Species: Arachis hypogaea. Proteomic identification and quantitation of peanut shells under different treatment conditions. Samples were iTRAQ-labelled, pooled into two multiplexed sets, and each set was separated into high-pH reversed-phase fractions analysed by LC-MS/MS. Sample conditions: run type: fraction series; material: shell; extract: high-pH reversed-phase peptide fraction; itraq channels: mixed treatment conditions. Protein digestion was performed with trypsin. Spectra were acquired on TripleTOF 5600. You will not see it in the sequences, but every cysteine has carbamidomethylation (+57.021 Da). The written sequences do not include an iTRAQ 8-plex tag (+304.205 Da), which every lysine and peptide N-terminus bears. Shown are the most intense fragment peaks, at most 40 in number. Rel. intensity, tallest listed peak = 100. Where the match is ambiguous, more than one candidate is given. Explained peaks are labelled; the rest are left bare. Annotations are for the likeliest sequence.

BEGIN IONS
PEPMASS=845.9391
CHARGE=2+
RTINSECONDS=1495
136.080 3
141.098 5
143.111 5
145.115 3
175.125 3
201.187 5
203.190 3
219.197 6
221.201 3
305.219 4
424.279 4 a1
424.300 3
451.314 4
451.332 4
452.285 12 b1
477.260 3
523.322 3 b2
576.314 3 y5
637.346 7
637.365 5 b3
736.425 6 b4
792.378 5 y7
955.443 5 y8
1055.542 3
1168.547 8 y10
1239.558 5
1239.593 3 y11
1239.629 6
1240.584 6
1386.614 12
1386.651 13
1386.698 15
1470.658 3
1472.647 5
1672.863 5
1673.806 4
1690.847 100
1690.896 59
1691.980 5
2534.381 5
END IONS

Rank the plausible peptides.
FANVYSEVQSSR
Match probability: 0.99
Other contenders: none in contention

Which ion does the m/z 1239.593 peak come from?
What appears at m/z 1239.593 is y11, namely the last 11 residues (ANVYSEVQSSR), charge 1+.

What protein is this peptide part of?
Pyrophosphate--fructose 6-phosphate 1-phosphotransferase subunit beta (PFP-BETA, A0A444ZCU5), residues 21 to 32.